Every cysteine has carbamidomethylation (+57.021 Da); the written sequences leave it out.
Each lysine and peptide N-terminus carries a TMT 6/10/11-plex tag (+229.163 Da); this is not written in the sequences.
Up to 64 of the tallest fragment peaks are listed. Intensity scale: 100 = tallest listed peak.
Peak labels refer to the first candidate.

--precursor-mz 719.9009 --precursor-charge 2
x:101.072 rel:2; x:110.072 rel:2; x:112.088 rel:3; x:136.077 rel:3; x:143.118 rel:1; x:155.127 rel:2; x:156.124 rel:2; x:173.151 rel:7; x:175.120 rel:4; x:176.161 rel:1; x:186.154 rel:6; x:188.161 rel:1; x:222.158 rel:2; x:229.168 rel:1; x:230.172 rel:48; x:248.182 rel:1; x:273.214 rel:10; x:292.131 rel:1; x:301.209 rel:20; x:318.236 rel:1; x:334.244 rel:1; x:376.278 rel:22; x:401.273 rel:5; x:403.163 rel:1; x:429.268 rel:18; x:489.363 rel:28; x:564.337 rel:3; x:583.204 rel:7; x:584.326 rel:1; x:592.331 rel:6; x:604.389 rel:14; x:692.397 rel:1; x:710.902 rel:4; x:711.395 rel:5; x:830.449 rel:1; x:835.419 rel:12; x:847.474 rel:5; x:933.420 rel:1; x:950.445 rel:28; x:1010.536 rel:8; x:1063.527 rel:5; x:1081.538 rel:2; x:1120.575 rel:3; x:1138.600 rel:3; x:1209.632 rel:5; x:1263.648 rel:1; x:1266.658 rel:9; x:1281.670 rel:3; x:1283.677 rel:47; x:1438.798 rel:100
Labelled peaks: y1 +K = 376.278 | y2 +I = 489.363 | y3 +D = 604.389 | y5 +QD = 847.474 | y6 +Y = 1010.536 | y7 +Q = 1138.600 | b1 +A = 301.209 | b2 +Q = 429.268 | b3 +Y = 592.331 | b5 +QD = 835.419 | b6 +D = 950.445 | b7 +I = 1063.527 | y5-NH3 = 830.449 | b6-NH3 = 933.420 | a1 = 273.214 | a2 = 401.273 | a3 = 564.337 | p-H2O²⁺ = 710.902 | p-NH3²⁺ = 711.395 | p = 1438.798 | int QY = 292.131 | Q immonium = 101.072 | Y immonium = 136.077 | whole tag = 230.172
Rank 1: AQYQDDIK 0.99
PTMs: only the fixed ones
Formula: C58[13C]8H105N13[15N]2O20
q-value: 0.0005
Protein: Isocitrate lyase (iclA, Q0K9L3)
Residues: 2-9
Protein's organism: Cupriavidus necator
Neutral mass: 1437.787 Da
Residues whose order the peaks leave open: Q4-D5

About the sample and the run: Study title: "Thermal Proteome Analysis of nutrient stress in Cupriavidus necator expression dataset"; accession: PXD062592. Biological source: Cupriavidus necator H16. Recorded for this sample: strain: H16; material: cells. Proteolysis was carried out with trypsin. Instrument = Q Exactive. Peaks come from MaxQuant's processed lists, in which most multiply charged fragments are given as 1+.